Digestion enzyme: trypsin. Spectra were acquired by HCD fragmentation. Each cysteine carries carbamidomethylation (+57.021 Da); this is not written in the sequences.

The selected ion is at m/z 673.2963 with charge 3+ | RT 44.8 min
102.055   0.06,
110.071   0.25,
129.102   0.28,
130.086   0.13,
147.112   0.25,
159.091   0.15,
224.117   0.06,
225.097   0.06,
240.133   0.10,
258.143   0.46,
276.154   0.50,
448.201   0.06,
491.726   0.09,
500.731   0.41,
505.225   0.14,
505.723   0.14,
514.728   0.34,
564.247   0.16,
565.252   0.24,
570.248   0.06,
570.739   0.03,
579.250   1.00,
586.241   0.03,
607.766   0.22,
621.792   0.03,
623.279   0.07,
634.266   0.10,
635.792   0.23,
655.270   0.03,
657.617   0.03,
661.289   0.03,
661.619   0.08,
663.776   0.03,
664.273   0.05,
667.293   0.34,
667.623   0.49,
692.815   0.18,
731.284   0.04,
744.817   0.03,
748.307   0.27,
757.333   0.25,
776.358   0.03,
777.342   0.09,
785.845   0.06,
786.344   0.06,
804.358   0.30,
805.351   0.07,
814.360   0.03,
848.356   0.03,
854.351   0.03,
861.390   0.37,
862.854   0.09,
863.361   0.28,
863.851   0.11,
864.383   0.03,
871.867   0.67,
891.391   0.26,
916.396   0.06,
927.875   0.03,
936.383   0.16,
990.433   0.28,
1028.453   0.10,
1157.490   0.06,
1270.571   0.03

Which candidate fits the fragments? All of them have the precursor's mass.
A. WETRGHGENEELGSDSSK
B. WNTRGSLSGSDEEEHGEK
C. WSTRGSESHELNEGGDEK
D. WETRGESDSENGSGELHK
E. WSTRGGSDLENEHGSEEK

C, namely WSTRGSESHELNEGGDEK.

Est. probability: 99%
Peak identities:
102.055	immonium E
110.071	immonium H
129.102	y1-H2O
130.086	y1-NH3
147.112	y1
159.091	immonium W
225.097	internal SH
258.143	y2-H2O
276.154	y2
448.201	y4
505.225	y5
505.723	b9-H2O++
514.728	b9++
564.247	y10++
570.248	b10-H2O++
570.739	b10-NH3++
579.250	b10++
607.766	y11++
634.266	y6
635.792	b11++
663.776	y12-NH3++
667.293	p-H2O+++
667.623	p-NH3+++
692.815	b12++
731.284	y7-NH3
748.307	y7
757.333	b13++
785.845	b14++
786.344	b7-H2O
804.358	b7
805.351	b15-H2O++
814.360	b15++
861.390	y8
862.854	b16-H2O++
863.361	b16-NH3++
871.867	b16++
891.391	b8
916.396	y17++
927.875	b17-NH3++
936.383	b17++
990.433	y9
1028.453	b9
1157.490	b10
1270.571	b11